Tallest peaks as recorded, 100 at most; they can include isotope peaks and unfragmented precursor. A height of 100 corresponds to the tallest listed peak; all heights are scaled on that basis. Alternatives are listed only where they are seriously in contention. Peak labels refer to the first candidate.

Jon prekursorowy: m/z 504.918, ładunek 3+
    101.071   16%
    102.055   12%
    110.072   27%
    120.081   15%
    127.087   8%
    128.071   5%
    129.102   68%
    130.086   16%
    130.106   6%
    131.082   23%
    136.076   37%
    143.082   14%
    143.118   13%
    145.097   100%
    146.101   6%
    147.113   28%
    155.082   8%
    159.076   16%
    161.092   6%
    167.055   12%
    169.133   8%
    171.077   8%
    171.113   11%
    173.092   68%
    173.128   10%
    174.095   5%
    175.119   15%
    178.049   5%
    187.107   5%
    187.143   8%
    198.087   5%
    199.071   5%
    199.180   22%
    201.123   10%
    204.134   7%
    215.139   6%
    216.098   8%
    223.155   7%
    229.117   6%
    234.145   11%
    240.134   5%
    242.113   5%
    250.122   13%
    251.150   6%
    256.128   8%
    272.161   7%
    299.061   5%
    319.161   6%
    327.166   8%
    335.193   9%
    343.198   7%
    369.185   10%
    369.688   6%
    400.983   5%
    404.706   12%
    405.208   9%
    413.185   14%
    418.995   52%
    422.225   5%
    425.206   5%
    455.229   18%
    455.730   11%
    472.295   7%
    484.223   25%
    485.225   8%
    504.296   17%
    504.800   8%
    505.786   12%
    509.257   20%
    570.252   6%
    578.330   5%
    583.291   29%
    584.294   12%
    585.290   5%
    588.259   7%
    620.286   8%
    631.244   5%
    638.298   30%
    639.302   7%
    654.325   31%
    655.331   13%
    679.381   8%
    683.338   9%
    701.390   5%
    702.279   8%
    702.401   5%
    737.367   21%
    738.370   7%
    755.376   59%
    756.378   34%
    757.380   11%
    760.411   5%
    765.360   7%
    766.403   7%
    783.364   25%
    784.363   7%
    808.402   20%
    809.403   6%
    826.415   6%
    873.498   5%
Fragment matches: 147.113 [y1], 234.145 [y2], 335.193 [y3], 422.225 [y4], 509.257 [y5], 638.298 [y6], 737.367 [y7], 369.185 [y7^2+], 808.402 [y8], 404.706 [y8^2+], 159.076 [b2], 129.102 [y1-H2O], 130.086 [y1-NH3], 620.286 [y6-H2O], 242.113 [b3-H2O], 588.259 [b7-H2O], 131.082 [a2], 102.055 [Imm-E], 130.106 [y1-H2O M+1], 369.688 [y7^2+ M+1], 405.208 [y8^2+ M+1], 639.302 [y6 M+1], 738.370 [y7 M+1], 809.403 [y8 M+1]
Possible identities:
* SATSTASVAVESSTSK: confident, 99%
Formula: C60H105N17O28 | Share of listed intensity explained: 26% | Bonds covered: 9 of 15 | Residues the ladder does not order: S1-A2, T3-V8

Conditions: Origin (species): Drosophila melanogaster. The digesting enzyme was trypsin. Acquired on Q Exactive with HCD.